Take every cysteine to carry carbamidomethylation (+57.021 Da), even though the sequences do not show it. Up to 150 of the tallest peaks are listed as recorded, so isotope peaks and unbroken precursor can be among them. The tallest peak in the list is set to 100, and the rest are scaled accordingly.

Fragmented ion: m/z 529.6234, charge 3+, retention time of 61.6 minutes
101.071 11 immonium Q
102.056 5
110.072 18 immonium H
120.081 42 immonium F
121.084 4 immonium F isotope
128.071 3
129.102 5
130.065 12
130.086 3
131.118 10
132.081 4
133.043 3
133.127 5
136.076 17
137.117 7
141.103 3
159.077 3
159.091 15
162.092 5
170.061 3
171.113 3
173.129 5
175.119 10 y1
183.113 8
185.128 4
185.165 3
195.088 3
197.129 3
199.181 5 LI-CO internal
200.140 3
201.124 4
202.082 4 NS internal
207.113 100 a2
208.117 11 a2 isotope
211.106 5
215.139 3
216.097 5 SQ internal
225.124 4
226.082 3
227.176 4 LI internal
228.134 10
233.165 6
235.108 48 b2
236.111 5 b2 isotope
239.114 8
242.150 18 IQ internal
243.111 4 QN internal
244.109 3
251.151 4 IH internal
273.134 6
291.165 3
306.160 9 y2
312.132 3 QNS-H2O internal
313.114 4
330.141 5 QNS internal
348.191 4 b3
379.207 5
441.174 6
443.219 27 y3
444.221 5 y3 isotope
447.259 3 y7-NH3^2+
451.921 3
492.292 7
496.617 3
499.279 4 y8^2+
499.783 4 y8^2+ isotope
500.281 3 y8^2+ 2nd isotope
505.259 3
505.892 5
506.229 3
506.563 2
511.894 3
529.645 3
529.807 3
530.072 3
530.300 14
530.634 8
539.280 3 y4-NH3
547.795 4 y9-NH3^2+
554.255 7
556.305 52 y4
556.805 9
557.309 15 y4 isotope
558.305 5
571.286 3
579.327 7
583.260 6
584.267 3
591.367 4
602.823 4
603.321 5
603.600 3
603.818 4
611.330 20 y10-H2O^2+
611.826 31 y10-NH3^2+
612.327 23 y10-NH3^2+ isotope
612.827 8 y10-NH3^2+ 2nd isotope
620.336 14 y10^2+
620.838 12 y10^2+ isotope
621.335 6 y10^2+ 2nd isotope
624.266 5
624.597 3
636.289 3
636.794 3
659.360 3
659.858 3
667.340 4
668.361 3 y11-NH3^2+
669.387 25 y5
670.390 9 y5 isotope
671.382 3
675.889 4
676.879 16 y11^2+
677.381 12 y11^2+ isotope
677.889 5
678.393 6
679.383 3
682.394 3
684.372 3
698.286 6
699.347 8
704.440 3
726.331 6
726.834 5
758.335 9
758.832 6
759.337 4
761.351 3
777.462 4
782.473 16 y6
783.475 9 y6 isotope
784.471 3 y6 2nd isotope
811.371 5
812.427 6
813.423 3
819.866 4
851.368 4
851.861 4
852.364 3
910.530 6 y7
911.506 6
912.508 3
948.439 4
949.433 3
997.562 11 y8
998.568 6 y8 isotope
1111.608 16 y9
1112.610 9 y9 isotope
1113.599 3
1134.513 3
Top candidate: SFIQNSQLIIHMR - 99%
Molecular formula: C70H115N21O19S; Monoisotopic mass: 1585.8399 Da; Error: +5.3 ppm; Explained intensity: 59%; From protein: Zinc finger protein 1 homolog (ZFP1, Q6P2D0); Location: 332-344; Organism: Homo sapiens; Residues whose order the peaks leave open: S1-F2

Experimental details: The analysed material came from Homo sapiens. Sample details: strain: Jurkat; extract: K-GG peptide immunoprecipitation; method: SILAC triple labelling (light/medium/heavy), basic reversed-phase fractionation; fraction: basic reversed-phase fraction 3. Proteolysis: trypsin. Fragmentation technique: HCD.